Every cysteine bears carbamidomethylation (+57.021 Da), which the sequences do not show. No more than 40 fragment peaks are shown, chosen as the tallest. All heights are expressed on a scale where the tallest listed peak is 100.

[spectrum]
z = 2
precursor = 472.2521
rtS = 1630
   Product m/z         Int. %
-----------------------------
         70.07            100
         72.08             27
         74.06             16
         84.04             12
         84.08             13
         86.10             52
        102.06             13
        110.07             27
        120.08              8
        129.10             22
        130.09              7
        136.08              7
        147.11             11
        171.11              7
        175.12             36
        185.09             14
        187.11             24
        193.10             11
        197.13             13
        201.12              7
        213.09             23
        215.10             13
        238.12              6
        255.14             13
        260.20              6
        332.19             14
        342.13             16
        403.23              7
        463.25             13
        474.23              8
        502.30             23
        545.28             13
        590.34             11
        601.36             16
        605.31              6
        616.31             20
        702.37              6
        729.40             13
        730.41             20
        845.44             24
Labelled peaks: y1 = 175.12; y3 = 403.23; y4 = 502.30; y5 = 601.36; y6 = 730.41; y7 = 845.44; b2 = 213.09; b3 = 342.13; a2 = 185.09; P immonium = 70.07; V immonium = 72.08; E-18 immonium = 84.04; E immonium = 102.06
Possible peptides:
#1 PDEVVVER selected as M+1 (prob. 90%)
#2 DVLANAQGR (prob. 5%)
Elemental formula: C40H67N11O15; Explained intensity: 47%; Bonds covered: 6 of 7; Order not fixed by the main ion series: V6-E7

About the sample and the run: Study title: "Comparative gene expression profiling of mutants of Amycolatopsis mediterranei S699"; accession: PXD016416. This one is from Amycolatopsis mediterranei S699. The peptides result from digestion with trypsin. The spectra were recorded on Q Exactive.